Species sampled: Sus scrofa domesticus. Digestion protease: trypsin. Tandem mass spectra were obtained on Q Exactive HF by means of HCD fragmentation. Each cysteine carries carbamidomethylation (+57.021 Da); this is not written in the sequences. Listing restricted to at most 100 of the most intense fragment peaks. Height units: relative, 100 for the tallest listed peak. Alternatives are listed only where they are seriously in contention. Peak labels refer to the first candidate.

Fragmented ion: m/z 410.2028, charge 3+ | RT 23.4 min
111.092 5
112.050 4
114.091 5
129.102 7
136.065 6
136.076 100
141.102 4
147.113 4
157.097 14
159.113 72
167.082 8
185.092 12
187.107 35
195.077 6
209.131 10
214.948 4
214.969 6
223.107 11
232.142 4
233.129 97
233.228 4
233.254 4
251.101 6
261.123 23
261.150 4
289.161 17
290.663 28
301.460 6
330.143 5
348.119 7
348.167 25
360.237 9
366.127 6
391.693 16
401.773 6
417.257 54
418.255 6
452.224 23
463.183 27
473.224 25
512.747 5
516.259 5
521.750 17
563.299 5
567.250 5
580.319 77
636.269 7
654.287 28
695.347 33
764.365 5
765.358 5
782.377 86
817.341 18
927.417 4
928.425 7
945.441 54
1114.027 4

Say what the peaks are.
147.113: y1 +K | 360.237: y3 +GR | 417.257: y4 +G | 209.131: y4 2+ | 580.319: y5 +Y | 290.663: y5 2+ | 695.347: y6 +D | 782.377: y7 +S | 391.693: y7 2+ | 945.441: y8 +Y | 473.224: y8 2+ | 521.750: y9 2+ +P | 348.167: y9 3+ | 187.107: b2 +VS | 129.102: y1-H2O | 764.365: y7-H2O | 765.358: y7-NH3 | 512.747: y9-H2O 2+ | 159.113: a2 | 157.097: internal SP-CO | 167.082: internal SP-H2O | 185.092: internal SP | 223.107: internal YS-CO | 233.129: internal PY-CO | 251.101: internal YS | 261.123: internal PY | 348.119: internal YSD-H2O | 366.127: internal YSD | 463.183: internal PYSD | 136.076: Imm-Y

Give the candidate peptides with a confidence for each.
VSPYSDYGGRK, probability 0.99